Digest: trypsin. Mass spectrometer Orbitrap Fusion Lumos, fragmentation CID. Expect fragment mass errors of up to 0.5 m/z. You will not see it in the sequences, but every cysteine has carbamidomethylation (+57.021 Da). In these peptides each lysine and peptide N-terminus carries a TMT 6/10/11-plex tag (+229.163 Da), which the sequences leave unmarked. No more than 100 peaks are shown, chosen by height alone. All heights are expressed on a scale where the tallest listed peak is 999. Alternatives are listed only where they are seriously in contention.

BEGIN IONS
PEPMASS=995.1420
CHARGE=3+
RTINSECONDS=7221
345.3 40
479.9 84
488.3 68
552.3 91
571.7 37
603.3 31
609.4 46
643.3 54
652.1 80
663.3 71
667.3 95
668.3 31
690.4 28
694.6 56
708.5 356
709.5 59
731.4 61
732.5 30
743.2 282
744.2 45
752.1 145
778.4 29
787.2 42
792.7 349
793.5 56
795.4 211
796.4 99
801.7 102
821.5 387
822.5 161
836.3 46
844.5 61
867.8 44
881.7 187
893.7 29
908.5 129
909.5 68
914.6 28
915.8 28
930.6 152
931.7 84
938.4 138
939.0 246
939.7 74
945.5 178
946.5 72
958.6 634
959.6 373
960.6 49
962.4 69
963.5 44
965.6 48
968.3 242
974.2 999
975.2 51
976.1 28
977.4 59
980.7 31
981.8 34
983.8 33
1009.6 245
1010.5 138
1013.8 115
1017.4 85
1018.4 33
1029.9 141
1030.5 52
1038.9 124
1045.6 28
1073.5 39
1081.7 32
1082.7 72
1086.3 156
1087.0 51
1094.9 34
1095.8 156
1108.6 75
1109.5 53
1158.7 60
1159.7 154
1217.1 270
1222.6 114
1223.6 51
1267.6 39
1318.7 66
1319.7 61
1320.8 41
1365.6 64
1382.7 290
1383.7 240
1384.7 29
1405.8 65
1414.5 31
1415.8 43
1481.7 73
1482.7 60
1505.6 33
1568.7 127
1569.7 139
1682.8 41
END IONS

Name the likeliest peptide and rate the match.
  DYTVLHPSCLSVCNVTIQDTM(ox)ER, almost certain

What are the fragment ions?
552.3 -> y4, 667.3 -> y5, 795.4 -> y6, 908.5 -> y7, 1009.6 -> y8, 1108.6 -> y9, 1222.6 -> y10, 1382.7 -> y11, 1481.7 -> y12, 1568.7 -> y13, 1013.8 -> y17²⁺, 345.3 -> b1, 609.4 -> b3, 821.5 -> b5, 958.6 -> b6, 479.9 -> b6²⁺, 652.1 -> b9²⁺, 1415.8 -> b10, 752.1 -> b11²⁺, 801.7 -> b12²⁺, 881.7 -> b13²⁺, 938.4 -> b14²⁺, 1038.9 -> b16²⁺, 1365.6 -> y11-NH3, 690.4 -> b4-H2O, 743.2 -> b11-H2O²⁺, 1086.3 -> b17-H2O²⁺, 930.6 -> a6, 708.5 -> b4 or b10²⁺, 792.7 -> y20³⁺ or b12-H2O²⁺, 668.3 -> y5 M+1, 796.4 -> y6 M+1, 822.5 -> b5 M+1, 909.5 -> y7 M+1, 959.6 -> b6 M+1, 1010.5 -> y8 M+1, 1109.5 -> y9 M+1, 1223.6 -> y10 M+1, 1383.7 -> y11 M+1, 1482.7 -> y12 M+1, 1569.7 -> y13 M+1